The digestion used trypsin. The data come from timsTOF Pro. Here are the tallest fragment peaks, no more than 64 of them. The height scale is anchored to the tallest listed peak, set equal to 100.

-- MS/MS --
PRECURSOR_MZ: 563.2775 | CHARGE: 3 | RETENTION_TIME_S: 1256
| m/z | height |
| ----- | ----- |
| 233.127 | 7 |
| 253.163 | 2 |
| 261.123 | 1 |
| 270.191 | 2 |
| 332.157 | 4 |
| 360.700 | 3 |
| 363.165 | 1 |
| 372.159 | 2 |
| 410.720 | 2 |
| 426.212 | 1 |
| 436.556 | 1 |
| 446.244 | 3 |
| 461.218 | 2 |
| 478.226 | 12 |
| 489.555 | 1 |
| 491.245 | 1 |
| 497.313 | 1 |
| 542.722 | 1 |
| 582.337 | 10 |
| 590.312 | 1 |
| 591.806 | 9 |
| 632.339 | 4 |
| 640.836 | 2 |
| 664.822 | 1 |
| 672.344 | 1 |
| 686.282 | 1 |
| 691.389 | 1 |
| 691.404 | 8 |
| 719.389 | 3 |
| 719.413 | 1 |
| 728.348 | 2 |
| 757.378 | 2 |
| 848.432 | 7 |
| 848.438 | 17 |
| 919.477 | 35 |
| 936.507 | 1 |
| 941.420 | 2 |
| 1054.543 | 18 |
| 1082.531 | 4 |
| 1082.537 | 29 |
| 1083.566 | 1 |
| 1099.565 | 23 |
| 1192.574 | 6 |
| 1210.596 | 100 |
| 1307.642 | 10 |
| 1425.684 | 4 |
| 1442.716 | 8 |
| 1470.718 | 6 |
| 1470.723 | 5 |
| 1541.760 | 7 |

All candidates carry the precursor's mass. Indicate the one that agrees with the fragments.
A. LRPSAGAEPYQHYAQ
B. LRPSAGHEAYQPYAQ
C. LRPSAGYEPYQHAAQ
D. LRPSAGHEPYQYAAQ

Choice B, LRPSAGHEAYQPYAQ. Matching the b and y ions to the spectrum gives 5 for A, 11 for B, 5 for C and 6 for D.

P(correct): 99%
Fragment assignments:
- int PY-CO, 233.127
- b2-NH3, 253.163
- int PY, 261.123
- b2, 270.191
- y3-H2O, 363.165
- y4, 478.226
- b6, 582.337
- a7, 691.404
- b7, 719.389
- b8, 848.438
- b9, 919.477
- a10, 1054.543
- b10, 1082.537
- b11-H2O, 1192.574
- b11, 1210.596
- b12, 1307.642
- a13, 1442.716
- b13, 1470.718
- b14, 1541.760